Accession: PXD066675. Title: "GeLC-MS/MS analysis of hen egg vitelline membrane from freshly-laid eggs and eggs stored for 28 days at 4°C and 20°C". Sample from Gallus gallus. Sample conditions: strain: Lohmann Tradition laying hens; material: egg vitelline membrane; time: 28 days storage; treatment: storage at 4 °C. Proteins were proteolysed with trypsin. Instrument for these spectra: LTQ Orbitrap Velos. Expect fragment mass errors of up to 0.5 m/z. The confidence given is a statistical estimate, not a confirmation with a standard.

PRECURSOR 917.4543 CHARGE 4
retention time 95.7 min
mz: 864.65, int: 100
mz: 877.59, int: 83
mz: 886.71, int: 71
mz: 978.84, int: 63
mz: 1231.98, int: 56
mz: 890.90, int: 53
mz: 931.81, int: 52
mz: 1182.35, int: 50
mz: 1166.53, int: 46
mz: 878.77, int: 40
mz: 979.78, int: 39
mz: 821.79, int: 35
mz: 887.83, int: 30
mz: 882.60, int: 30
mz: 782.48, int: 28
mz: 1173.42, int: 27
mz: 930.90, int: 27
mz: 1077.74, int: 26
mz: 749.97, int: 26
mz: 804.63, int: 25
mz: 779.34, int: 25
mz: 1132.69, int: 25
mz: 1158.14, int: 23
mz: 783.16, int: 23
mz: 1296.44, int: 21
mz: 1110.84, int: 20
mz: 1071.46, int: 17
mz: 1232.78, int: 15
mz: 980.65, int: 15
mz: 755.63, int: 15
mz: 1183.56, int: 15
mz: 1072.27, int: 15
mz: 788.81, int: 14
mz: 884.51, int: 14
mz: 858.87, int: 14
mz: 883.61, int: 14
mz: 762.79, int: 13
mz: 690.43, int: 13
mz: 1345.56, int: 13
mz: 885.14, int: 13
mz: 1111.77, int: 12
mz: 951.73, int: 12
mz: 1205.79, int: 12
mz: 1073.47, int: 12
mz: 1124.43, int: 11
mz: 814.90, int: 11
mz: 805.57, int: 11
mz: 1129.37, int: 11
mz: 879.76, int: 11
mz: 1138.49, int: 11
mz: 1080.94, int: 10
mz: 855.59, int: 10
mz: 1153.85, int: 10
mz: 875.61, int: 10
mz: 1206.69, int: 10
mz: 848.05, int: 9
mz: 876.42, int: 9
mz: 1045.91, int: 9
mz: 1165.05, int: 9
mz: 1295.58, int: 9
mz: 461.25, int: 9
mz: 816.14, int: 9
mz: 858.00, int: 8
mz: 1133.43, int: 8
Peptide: HSSLNAAHN(deam)TVTFAAGLHEC(cam)GSVVQVTPDTLIYR [45%] or HSSLN(deam)AAHNTVTFAAGLHEC(cam)GSVVQVTPDTLIYR [30%]
Precursor neutral mass: 3665.788 Da
Fragment annotation (first sequence): 821.79 [b24(3+)], 877.59 [y7], 878.77 [y7 isotope], 978.84 [y8 or y17-H2O(2+)], 1077.74 [y9], 1132.69 [b22(2+)], 1182.35 [b23(2+)], 1205.79 [y10], 1206.69 [y10 isotope], 1231.98 [b24(2+)], 1295.58 [b25(2+)], 1345.56 [b26(2+)]